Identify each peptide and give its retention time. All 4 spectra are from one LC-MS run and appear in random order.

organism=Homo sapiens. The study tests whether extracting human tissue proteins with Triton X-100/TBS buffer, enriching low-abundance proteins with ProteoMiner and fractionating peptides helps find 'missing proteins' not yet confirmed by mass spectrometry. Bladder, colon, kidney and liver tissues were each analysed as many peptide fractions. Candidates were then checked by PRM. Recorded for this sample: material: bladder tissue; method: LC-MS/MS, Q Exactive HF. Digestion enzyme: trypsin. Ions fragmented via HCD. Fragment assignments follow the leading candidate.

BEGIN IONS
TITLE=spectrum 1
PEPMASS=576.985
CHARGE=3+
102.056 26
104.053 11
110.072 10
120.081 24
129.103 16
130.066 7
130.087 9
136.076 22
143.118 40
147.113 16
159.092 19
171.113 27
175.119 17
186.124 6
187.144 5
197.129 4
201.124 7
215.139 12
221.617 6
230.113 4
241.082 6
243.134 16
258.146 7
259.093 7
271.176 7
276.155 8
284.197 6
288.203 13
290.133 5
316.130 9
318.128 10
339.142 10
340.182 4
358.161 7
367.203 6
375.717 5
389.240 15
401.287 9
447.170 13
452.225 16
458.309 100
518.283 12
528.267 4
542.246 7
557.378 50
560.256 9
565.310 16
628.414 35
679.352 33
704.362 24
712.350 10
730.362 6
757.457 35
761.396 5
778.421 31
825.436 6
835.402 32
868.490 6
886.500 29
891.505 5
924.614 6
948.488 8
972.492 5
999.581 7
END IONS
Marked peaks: y1 (175.119) | y2 (288.203) | y3 (401.287) | y4 (458.309) | y5 (557.378) | y6 (628.414) | y7 (757.457) | y8 (886.500) | y9 (999.581) | b2 (171.113) | b3 (284.197) | b5 (528.267) | b7 (730.362) | b9 (972.492) | y2-NH3 (271.176) | y8-H2O (868.490) | b7-H2O (712.350) | b8-H2O (825.436) | a2 (143.118) | int(TL-CO) (187.144) | int(TL-H2O) (197.129) | int(TL) (215.139) | int(EE-H2O) (241.082) | int(LE) (243.134) | int(EE) (259.093) | int(DTT) (318.128) | int(LED) (358.161) | int(EDTT) (447.170) | immonium E (102.056)
Ranking:
- AVLEDTTLEEAVGLLR - 0.99
RT: 100.3 min

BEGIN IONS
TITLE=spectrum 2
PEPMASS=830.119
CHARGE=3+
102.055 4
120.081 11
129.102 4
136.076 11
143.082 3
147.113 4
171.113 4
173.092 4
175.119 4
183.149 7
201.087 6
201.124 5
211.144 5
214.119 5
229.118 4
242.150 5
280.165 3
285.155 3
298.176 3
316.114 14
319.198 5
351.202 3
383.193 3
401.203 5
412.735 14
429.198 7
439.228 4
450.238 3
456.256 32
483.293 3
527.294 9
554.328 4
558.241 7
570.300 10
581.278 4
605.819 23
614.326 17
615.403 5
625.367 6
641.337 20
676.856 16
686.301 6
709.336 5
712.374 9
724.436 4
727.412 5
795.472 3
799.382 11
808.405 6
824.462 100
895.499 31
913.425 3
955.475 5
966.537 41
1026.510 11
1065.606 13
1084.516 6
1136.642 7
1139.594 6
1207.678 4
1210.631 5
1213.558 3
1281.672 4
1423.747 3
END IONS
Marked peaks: y1 (175.119) | y4 (456.256) | y5 (527.294) | y6 (614.326) | y7 (727.412) | y8 (824.462) | y8²⁺ (412.735) | y9 (895.499) | y10 (966.537) | y11 (1065.606) | y12 (1136.642) | y13 (1207.678) | b2 (201.087) | b3 (316.114) | b4 (429.198) | b5 (558.241) | b6 (686.301) | b7 (799.382) | b9 (913.425) | b10 (1026.510) | b11 (1139.594) | b12 (1210.631) | b13 (1281.672) | b15 (1423.747) | y4-NH3 (439.228) | a2 (173.092) | a4 (401.203) | int(AA) (143.082) | int(LG) (171.113) | int(PL-CO) (183.149) | int(LS) (201.124) | int(PL) (211.144) | int(AAA) (214.119) | int(DL) (229.118) | int(QL) (242.150) | int(PLS-H2O) (280.165) | int(AAAA) (285.155) | int(PLS) (298.176) | immonium E (102.055)
Ranking:
- AEDLEQLGGLLAAAAVAAPLSAPPSR - 0.99
RT: 104.8 min

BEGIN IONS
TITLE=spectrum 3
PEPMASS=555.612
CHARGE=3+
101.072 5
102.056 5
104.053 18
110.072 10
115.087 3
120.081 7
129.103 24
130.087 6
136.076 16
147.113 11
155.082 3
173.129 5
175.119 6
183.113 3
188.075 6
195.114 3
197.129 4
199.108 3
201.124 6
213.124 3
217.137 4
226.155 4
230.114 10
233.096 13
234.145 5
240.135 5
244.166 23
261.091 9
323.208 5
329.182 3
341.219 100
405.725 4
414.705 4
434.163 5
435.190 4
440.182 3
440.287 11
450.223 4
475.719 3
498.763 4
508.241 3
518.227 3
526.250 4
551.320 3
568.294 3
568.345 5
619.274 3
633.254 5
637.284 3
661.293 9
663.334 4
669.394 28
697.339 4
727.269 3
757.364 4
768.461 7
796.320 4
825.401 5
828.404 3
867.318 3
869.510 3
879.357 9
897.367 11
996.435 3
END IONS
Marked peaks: y1 (147.113) | y2 (244.166) | y3 (341.219) | y4 (440.287) | y5 (568.345) | y6 (669.394) | y7 (768.461) | y8 (869.510) | b2 (261.091) | b4 (518.227) | b5 (633.254) | b6 (796.320) | b7 (897.367) | b8 (996.435) | y1-H2O (129.103) | y1-NH3 (130.087) | y2-H2O (226.155) | y3-H2O (323.208) | y5-NH3 (551.320) | b7-H2O (879.357) | b7-H2O²⁺ (440.182) | a2 (233.096) | int(TV-CO) (173.129) | int(TV-H2O) (183.113) | int(PP) (195.114) | int(VP) (197.129) | int(TV) (201.124) | int(TQ) (230.114) | int(VTQ) (329.182) | int(KDYT) (508.241) | immonium Q (101.072) | immonium E (102.056) | immonium M (104.053) | immonium Y (136.076)
Ranking:
- MEEKDYTVTQVPPK - 0.99
RT: 33.8 min

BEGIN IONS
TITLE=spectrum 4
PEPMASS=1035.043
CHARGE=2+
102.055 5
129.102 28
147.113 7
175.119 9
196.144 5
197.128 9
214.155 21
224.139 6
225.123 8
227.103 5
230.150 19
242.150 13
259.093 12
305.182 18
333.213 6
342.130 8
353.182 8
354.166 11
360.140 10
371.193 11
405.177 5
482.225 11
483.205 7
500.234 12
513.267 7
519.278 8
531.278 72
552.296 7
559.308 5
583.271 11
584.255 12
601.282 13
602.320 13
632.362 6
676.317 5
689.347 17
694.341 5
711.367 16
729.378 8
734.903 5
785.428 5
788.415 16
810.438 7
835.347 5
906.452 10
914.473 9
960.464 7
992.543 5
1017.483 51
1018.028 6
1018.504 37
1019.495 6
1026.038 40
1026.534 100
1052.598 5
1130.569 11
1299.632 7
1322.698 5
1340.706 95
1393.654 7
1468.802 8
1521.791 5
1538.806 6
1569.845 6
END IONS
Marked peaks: y1 (147.113) | y3 (305.182) | y5 (531.278) | y6 (602.320) | y7 (689.347) | y8 (788.415) | y10 (960.464) | y11 (1017.483) | y12 (1130.569) | y14 (1340.706) | y15 (1468.802) | y15²⁺ (734.903) | y16 (1569.845) | y16²⁺ (785.428) | y18²⁺ (914.473) | b2 (242.150) | b3 (371.193) | b4 (500.234) | b5 (601.282) | b6 (729.378) | b9 (1052.598) | b15 (1538.806) | y1-H2O (129.102) | y2-H2O (230.150) | y5-H2O (513.267) | y14-H2O (1322.698) | b2-H2O (224.139) | b2-NH3 (225.123) | b3-H2O (353.182) | b3-NH3 (354.166) | b4-H2O (482.225) | b4-NH3 (483.205) | b5-H2O (583.271) | b5-NH3 (584.255) | b6-H2O (711.367) | b15-NH3 (1521.791) | a2 (214.155) | prec-H2O²⁺ (1026.038) | prec-NH3²⁺ (1026.534) | int(PE) (227.103) | int(EE) (259.093) | int(EET-H2O) (342.130) | int(EET) (360.140) | immonium E (102.055)
Ranking:
- QIEETKPLLGGDVSAPEGTK - 0.99
RT: 43.8 min